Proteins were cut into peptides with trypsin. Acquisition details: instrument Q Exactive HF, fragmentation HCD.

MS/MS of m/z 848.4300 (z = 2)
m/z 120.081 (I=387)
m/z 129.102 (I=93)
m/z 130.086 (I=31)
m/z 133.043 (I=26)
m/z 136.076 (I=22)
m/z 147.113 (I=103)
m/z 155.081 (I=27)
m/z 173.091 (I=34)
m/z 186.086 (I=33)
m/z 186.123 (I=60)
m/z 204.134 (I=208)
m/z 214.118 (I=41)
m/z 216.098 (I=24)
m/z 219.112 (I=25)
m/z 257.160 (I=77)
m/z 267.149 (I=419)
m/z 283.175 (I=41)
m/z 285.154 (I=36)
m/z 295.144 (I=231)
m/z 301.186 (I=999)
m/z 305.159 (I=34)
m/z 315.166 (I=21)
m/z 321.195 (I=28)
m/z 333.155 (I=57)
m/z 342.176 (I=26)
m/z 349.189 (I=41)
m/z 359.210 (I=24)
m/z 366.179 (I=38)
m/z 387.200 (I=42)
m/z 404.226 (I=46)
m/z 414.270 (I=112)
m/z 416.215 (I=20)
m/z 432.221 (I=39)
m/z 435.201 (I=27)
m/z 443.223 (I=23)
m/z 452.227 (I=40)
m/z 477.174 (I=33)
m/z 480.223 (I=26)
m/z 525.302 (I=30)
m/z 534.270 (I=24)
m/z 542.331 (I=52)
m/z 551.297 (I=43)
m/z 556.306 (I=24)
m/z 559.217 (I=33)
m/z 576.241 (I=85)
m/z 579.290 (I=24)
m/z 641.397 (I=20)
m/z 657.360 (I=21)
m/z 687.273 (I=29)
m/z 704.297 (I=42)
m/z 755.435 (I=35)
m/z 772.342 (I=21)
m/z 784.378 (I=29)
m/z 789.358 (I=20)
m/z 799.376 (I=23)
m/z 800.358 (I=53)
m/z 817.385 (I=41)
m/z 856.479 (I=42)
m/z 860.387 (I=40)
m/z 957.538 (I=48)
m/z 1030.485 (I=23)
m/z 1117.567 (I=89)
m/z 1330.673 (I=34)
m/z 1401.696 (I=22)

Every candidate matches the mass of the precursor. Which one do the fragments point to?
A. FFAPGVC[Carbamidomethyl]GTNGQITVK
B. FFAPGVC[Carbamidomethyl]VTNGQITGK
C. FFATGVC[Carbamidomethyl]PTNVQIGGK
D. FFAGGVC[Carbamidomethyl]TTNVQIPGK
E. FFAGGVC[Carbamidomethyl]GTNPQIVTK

Best fit: D
Per candidate, the matched b and y ions number 5 for A, 6 for B, 6 for C, 15 for D and 9 for E.

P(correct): 0.99
Peak assignments: [(147.11, "y1 +K"), (204.13, "y2 +G"), (301.19, "y3 +P"), (414.27, "y4 +I"), (542.33, "y5 +Q"), (641.40, "y6 +V"), (755.44, "y7 +N"), (856.48, "y8 +T"), (957.54, "y9 +T"), (1117.57, "y10 +C[Carbamidomethyl]"), (1330.67, "y13 +GGV"), (295.14, "b2 +FF"), (366.18, "b3 +A"), (480.22, "b5 +GG"), (579.29, "b6 +V"), (129.10, "y1-H2O"), (130.09, "y1-NH3"), (186.12, "y2-H2O"), (283.18, "y3-H2O"), (525.30, "y5-NH3"), (267.15, "a2"), (452.23, "a5"), (551.30, "a6"), (155.08, "int. PG"), (186.09, "int. AGG"), (214.12, "int. NV"), (216.10, "int. TN"), (219.11, "int. FA"), (285.15, "int. AGGV"), (315.17, "int. TNV"), (333.16, "int. FAGG"), (342.18, "int. NVQ"), (416.22, "int. TTNV"), (443.22, "int. TNVQ"), (477.17, "int. C[Carbamidomethyl]TTN"), (120.08, "imm(F)"), (133.04, "imm(C(cam))")]